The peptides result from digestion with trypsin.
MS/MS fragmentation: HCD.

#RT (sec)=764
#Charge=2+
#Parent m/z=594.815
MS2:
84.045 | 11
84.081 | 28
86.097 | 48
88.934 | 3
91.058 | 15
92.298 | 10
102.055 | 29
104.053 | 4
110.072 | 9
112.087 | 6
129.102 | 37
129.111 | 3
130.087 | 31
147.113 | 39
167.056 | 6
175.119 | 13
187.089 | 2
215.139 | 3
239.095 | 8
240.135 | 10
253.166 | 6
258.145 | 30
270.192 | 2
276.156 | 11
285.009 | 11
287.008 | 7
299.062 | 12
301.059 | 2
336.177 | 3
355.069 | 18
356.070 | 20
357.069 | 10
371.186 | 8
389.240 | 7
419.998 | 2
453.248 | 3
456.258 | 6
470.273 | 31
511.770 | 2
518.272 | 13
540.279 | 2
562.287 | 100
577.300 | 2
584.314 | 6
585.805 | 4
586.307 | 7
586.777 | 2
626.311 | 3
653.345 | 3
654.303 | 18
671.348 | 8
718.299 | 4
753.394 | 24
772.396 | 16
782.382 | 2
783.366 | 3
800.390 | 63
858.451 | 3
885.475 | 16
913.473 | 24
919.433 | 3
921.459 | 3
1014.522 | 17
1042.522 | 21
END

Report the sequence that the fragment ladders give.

Since the precursor at m/z 594.815 has charge 2+, its neutral mass is 1187.615 Da.

y series, reading in from the C-terminus, initial value water plus a proton (19.018):
y1 147.113: +128.095 = K
y2 276.156: +129.043 = E
y3 389.240: +113.084 = L/I
y ion 919.433: +530.193 = a gap, left open
Mass difference, last y ion to MH+: 269.19 = maybe L/I + R; order not shown

b ladder as read from the N-terminus, with a proton (1.007) as the base:
b2 270.192: +269.185 = maybe L/I + R; order not shown
b ion 456.258: +186.066 = maybe W, or A + D, or E + G; order not shown
b ion 584.314: +128.056 = Q
b ion 671.348: +87.034 = S
b ion 800.390: +129.042 = E
b ion 913.473: +113.083 = L/I
b ion 1042.522: +129.049 = E
End of the b ladder to MH+ - H2O: 128.09 = K

Together the steps give <gap 269.185><gap 186.066>QSELEK, with each open stretch written as its mass. Mass does not tell L from I, so L stands for either.

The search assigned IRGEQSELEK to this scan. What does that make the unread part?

IR weighs 269.185, for the gap of 269.185.
GE weighs 186.064, for the gap of 186.066.
Peptide mass: 1187.615 Da (calculated).

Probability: 0.99
Assigned peaks: 147.113 (y1), 276.156 (y2), 389.240 (y3), 919.433 (y8), 270.192 (b2), 456.258 (b4), 584.314 (b5), 671.348 (b6), 336.177 (b6++), 800.390 (b7), 913.473 (b8), 1042.522 (b9), 129.102 (y1-H2O), 130.087 (y1-NH3), 258.145 (y2-H2O), 253.166 (b2-NH3), 782.382 (b7-H2O), 783.366 (b7-NH3), 772.396 (a7), 885.475 (a8), 1014.522 (a9), 585.805 (precursor-H2O++), 586.307 (precursor-NH3++), 84.045 (E-H2O immonium), 84.081 (K-NH3 immonium), 86.097 (L/I immonium), 102.055 (E immonium), 112.087 (R-NH3 immonium)